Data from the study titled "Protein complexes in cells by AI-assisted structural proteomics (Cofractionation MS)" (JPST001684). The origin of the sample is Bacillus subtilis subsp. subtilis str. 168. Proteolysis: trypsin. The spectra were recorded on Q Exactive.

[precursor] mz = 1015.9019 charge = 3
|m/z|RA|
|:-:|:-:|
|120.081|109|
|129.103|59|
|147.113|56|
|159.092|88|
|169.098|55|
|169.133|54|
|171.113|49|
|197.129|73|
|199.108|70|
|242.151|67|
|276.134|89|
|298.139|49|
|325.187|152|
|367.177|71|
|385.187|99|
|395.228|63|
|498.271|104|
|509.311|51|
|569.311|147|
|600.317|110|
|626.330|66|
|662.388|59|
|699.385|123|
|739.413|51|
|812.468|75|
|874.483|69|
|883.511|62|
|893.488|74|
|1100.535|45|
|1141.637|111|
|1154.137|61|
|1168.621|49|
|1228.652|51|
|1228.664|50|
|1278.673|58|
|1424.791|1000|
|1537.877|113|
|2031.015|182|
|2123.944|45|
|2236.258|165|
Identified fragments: 1424.791 (y13), 2236.258 (y20), 325.187 (PVQ internal), 569.311 (PTWLA internal), 699.385 (PVQFQV internal), 1537.877 (y14), 1141.637 (y10), 600.317 (PVQFQ internal), 120.081 (F immonium), 498.271 (LPTW internal), 385.187 (PTW internal), 276.134 (QF internal), 159.092 (W immonium), 197.129 (PV internal), 367.177 (PTW-H2O internal), 199.108 (PT internal), 874.483 (y7), 242.151 (b3), 626.330 (b6), 1154.137 (y21^2+), 129.103 (y1-H2O), 147.113 (y1), 169.098 (AP internal), 169.133 (PV-CO internal), 509.311 (y4), 739.413 (b7), 1228.664 (y11), 171.113 (AV internal)
Proposed peptides:
  GALPTWLAPVQFQVIPVSPAVHLDYAKK, 90%
Modifications: none
Backbone bonds with an ion: 11 of 27
Protein: Threonine--tRNA ligase 1 (thrS, P18255)
Protein positions: 539-566
Species: Bacillus subtilis
Precursor neutral mass: 3044.684 Da